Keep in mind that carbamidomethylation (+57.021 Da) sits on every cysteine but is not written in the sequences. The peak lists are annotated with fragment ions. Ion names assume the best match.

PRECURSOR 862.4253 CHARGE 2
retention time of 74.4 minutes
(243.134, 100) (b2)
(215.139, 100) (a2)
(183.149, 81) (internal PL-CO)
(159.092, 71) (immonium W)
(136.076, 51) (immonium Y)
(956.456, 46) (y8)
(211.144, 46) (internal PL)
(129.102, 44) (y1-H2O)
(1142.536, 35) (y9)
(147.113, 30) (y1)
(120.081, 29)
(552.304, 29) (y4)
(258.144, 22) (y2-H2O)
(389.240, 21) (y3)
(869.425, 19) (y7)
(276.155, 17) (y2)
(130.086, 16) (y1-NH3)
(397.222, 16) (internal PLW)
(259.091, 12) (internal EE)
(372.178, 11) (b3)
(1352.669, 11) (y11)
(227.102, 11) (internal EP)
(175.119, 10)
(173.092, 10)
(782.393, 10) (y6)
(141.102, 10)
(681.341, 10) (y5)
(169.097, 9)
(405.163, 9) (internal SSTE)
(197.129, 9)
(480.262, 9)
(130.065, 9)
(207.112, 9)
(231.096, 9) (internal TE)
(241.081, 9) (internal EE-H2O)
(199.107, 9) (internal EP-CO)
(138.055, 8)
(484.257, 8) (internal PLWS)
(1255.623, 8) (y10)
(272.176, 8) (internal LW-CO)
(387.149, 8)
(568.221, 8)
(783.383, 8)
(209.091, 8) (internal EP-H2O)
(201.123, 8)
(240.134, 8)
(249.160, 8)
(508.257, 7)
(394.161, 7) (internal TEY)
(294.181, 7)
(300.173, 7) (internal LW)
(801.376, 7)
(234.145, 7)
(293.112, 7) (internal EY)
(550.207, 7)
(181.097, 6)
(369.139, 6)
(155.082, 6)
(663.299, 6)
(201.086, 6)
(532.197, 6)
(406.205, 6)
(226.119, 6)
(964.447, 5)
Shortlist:
1. LEEPLWSSTEYLEK, 99%
Modifications: none
Mass error: +0.5 ppm
Explained intensity: 78%
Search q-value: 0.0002
Protein: Capsular polysaccharide biosynthesis protein (TDE_0714, Q73PT2)
Protein positions: 420-433
Species: Treponema denticola
Precursor neutral mass: 1722.836 Da
Order not fixed by the main ion series: L1-E2

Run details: Sample from Treponema denticola ATCC 35405. Recorded for this sample: strain: ATCC 35405. Proteins were subjected to digestion with trypsin. Spectra were acquired on Q Exactive.